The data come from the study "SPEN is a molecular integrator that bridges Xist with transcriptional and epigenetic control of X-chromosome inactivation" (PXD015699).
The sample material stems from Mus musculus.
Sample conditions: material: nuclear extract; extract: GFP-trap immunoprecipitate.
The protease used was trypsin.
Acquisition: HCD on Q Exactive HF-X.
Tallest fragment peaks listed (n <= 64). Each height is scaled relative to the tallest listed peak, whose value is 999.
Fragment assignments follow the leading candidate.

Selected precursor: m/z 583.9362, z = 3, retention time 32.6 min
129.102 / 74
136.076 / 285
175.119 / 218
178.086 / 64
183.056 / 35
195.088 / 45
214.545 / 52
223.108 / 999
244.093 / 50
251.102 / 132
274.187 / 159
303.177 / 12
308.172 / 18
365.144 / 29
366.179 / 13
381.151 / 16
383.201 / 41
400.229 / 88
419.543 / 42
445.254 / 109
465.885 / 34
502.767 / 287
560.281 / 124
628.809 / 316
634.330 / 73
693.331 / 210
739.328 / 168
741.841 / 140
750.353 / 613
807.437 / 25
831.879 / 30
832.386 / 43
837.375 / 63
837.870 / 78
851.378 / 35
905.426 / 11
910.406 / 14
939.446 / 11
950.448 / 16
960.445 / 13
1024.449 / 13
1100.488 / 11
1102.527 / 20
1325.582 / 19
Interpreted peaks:
136.076  imm(Y)
175.119  y_1
223.108  a_2
244.093  internal NE
251.102  b_2
303.177  y_2
365.144  b_3
381.151  internal NEH
383.201  y_3-NH3
400.229  y_3
445.254  y_7^2+
502.767  y_8^2+
560.281  y_9^2+
628.809  y_10^2+
634.330  y_5
693.331  y_11^2+
741.841  y_12-NH3^2+
750.353  y_12^2+
831.879  y_13^2+
832.386  y_13^2+ isotope
1102.527  y_9-NH3
Match: SYNEHDDRVSFPQR - near certain
Modifications: none | Molecular formula: C74H108N24O26 | Precursor error: +0.1 ppm | Protein's organism: Mus musculus | Residues whose order the peaks leave open: R8-V9, S10-F11